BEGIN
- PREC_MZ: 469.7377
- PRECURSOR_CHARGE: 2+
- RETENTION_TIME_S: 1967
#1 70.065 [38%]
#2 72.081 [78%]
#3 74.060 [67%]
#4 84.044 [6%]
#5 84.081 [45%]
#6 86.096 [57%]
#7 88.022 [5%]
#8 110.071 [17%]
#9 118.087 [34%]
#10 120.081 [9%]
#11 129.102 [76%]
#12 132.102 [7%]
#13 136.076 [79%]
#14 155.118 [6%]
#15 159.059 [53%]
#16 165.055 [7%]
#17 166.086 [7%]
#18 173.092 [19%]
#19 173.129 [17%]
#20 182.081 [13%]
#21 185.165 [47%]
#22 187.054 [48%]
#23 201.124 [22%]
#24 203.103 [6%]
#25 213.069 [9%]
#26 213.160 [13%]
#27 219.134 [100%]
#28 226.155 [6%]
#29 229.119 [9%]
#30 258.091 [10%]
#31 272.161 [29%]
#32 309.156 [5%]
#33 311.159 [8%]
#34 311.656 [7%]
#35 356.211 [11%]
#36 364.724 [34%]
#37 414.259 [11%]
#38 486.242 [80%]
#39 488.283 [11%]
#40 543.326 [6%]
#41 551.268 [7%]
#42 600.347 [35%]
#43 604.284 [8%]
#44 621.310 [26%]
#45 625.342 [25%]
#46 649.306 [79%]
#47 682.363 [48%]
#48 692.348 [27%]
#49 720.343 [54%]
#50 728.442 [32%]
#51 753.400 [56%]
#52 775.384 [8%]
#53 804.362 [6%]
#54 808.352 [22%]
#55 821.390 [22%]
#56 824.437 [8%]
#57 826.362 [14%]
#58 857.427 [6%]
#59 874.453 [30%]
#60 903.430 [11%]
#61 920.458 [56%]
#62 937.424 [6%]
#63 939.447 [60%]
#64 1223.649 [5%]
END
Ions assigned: 118.09: y1, 219.13: y2, 486.24: b5, 649.31: b6, 720.34: b7, 821.39: b8, 201.12: y2-H2O, 272.16: y3-H2O, 804.36: b8-NH3, 621.31: a6, 692.35: a7, 72.08: immonium V, 74.06: immonium T, 136.08: immonium Y
Interpretation: RASGNYATV, 99%
Mods: none | Elemental formula: C39H63N13O14 | Error: -1.0 ppm | Bonds covered: 4 of 8 | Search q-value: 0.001 | Species: Homo sapiens | Residues the ladder does not order: R1-N5

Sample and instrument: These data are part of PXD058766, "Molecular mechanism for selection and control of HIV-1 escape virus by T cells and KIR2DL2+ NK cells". Organisms in this study: Homo sapiens and Human immunodeficiency virus 1. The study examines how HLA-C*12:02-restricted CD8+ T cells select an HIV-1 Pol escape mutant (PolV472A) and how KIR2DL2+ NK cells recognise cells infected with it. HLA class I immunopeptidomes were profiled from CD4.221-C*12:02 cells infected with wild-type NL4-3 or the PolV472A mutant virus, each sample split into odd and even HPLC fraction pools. Conditions of this sample: strain: CD4.221-C*12:02; material: B lymphoblastoid cells; treatment: HIV-1 NL4-3 PolV472A infection; genotype: virus Pol V472A mutant; time: 3 days post infection; extract: HLA class I peptides (W6/32 immunoprecipitation); fraction: even fraction pool. Protease digestion: not performed. The measurements were made on Q Exactive HF.